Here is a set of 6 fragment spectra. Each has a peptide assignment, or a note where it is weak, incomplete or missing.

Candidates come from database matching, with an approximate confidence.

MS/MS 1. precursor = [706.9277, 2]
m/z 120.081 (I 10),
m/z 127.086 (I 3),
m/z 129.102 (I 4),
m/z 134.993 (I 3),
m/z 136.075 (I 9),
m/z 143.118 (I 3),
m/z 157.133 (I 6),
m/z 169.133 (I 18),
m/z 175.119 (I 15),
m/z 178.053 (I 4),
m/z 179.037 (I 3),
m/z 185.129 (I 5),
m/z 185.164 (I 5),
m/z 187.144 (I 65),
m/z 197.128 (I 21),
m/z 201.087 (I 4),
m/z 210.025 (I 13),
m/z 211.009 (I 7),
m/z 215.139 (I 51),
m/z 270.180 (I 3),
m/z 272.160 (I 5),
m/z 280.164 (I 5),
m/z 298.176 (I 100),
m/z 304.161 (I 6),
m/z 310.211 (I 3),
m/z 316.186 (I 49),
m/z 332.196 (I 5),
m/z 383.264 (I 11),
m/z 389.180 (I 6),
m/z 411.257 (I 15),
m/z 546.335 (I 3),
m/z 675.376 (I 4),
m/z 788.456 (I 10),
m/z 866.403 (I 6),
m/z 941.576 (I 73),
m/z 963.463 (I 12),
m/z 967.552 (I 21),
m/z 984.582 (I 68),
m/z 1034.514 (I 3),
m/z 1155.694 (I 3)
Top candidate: TLTIPVIETVK[Carbamyl]R
ID confidence: good
Elemental formula: C63H113N17O19 | Calculated monoisotopic mass: 1411.8399 Da | Intensity explained: 64% | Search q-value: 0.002 | Precursor neutral mass: 1411.841 Da
Peak annotations: {"y1": 175.12, "a2": 187.14, "b2-H2O": 197.13, "b2": 215.14, "b3-H2O": 298.18, "internal IPV": 310.21, "b3": 316.19, "b4-H2O": 411.26, "y4": 546.34, "y5": 675.38, "y6": 788.46, "y8-NH3": 967.55, "y8": 984.58}

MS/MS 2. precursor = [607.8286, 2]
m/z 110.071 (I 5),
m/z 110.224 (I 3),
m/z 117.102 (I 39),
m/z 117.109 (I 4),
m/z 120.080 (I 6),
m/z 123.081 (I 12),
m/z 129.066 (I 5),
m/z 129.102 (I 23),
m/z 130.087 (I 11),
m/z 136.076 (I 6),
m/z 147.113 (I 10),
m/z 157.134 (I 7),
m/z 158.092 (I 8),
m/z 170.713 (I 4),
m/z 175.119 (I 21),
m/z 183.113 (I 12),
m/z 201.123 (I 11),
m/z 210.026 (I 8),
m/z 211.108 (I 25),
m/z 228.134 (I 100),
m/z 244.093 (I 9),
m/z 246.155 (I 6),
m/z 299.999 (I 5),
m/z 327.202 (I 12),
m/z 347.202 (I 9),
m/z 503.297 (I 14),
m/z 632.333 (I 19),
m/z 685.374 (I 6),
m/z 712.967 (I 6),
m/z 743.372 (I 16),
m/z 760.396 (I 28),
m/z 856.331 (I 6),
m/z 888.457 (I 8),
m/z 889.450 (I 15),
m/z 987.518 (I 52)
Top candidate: VQVQQQ[Deamidated]GVTAR
ID confidence: firm
Elemental formula: C50H87N17O18 | Calculated monoisotopic mass: 1213.6415 Da | Intensity explained: 64% | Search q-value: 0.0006 | Precursor neutral mass: 1213.643 Da
Peak annotations: {"y1-NH3": 158.09, "y1": 175.12, "internal VT-H2O": 183.11, "internal VT": 201.12, "b2-NH3": 211.11, "b2": 228.13, "y2": 246.16, "b3": 327.20, "y3": 347.20, "y5": 503.30, "y6": 632.33, "y7-NH3": 743.37, "y7": 760.40, "y8": 888.46, "y9": 987.52}

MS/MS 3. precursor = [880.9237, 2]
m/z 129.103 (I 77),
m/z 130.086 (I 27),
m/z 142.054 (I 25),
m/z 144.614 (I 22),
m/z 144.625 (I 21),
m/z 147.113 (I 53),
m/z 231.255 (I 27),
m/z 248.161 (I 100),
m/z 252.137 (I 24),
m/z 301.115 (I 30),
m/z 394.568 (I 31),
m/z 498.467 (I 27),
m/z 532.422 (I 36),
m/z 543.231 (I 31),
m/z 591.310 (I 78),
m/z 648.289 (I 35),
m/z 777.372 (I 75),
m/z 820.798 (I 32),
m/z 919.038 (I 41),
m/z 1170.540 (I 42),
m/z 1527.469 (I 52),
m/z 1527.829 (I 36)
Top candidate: GQ[Deamidated]NLELGRDADTGGQTK
ID confidence: tentative
Could also be: GQN[Deamidated]LELGRDADTGGQTK, tentative
The fragments leave the site open.
Precursor neutral mass: 1759.833 Da
Peak annotations (best match): {"y1-H2O": 129.10, "y1-NH3": 130.09, "y1": 147.11, "y2": 248.16, "b3": 301.12, "y6": 591.31, "y8": 777.37, "b11": 1170.54}

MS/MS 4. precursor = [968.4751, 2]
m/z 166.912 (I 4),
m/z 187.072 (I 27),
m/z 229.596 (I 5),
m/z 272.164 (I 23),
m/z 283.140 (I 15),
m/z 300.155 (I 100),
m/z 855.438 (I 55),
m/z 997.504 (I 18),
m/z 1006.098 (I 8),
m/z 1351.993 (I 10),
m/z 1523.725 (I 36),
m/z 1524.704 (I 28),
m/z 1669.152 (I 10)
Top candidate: GEIIPGQEDAAPSN[Deamidated]VGQPR
ID confidence: tentative
Could also be: GEIIPGQEDAAPSNVGQ[Deamidated]PR, tentative
The fragments leave the site open.
Precursor neutral mass: 1934.936 Da
Peak annotations (best match): {"b2": 187.07, "a3": 272.16, "internal PGQ": 283.14, "b3": 300.16, "y8": 855.44, "y10": 997.50, "y15": 1523.73}

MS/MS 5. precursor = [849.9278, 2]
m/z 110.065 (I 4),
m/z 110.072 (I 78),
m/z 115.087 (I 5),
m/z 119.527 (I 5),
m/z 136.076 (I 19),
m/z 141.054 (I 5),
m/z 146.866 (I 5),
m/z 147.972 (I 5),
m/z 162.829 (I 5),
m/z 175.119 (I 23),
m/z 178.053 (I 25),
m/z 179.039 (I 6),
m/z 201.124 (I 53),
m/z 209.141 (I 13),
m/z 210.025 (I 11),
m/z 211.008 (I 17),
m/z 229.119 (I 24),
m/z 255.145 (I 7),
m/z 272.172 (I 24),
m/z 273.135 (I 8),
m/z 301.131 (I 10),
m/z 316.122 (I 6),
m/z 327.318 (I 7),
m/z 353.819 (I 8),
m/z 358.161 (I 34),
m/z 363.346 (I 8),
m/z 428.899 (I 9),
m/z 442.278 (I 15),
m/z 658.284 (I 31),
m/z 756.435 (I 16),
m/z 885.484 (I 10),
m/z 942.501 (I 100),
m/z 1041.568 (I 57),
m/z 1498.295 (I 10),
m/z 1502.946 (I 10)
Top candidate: DIEYHVGQ[Deamidated]QSVGLPR
ID confidence: good
Elemental formula: C74H115N21O25 | Calculated monoisotopic mass: 1697.8373 Da | Intensity explained: 76% | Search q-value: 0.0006 | Precursor neutral mass: 1697.841 Da
Peak annotations: {"Imm-H": 110.07, "Imm-Y": 136.08, "y1": 175.12, "a2": 201.12, "b2": 229.12, "y2-NH3": 255.15, "y2": 272.17, "internal YH-CO": 273.14, "internal YH": 301.13, "b3": 358.16, "y4": 442.28, "b5": 658.28, "y7": 756.44, "y8": 885.48, "y9": 942.50, "y10": 1041.57}

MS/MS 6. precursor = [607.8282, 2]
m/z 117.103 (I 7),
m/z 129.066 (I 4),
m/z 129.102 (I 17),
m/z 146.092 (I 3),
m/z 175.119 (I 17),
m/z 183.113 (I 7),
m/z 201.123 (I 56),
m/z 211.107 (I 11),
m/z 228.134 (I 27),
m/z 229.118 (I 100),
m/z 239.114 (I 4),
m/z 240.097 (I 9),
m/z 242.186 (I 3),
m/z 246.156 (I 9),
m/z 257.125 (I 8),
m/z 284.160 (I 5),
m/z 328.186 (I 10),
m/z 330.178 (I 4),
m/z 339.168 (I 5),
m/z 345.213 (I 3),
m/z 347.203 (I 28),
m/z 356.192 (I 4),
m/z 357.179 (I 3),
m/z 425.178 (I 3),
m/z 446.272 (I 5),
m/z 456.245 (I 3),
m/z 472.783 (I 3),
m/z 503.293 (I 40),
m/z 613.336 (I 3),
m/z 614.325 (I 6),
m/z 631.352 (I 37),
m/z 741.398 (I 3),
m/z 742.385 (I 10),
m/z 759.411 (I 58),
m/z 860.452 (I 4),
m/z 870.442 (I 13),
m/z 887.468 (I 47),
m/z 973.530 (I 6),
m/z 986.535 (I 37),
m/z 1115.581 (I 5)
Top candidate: VQ[Deamidated]VQQQGVTAR
ID confidence: firm
Elemental formula: C50H87N17O18 | Calculated monoisotopic mass: 1213.6415 Da | Intensity explained: 87% | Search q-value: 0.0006 | Precursor neutral mass: 1213.642 Da
Peak annotations: {"y1": 175.12, "a2": 201.12, "b2-H2O": 211.11, "internal VQ": 228.13, "b2": 229.12, "y2": 246.16, "internal QQ": 257.13, "b3": 328.19, "y3-NH3": 330.18, "y3": 347.20, "internal VQQ": 356.19, "internal Q[Deamidated]VQ": 357.18, "y4": 446.27, "b4": 456.25, "y5": 503.29, "y6-H2O": 613.34, "y6-NH3": 614.33, "y6": 631.35, "y7-H2O": 741.40, "y7-NH3": 742.39, "y7": 759.41, "y8-NH3": 870.44, "y8": 887.47, "y9": 986.54, "y10": 1115.58}

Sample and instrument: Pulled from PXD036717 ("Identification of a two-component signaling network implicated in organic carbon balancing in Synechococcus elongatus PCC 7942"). Sample from Synechococcus elongatus PCC 7942 = FACHB-805. The protease used was trypsin. Spectra were acquired on Q Exactive. Fragment peaks have been charge-reduced to 1+ wherever their charge could be determined.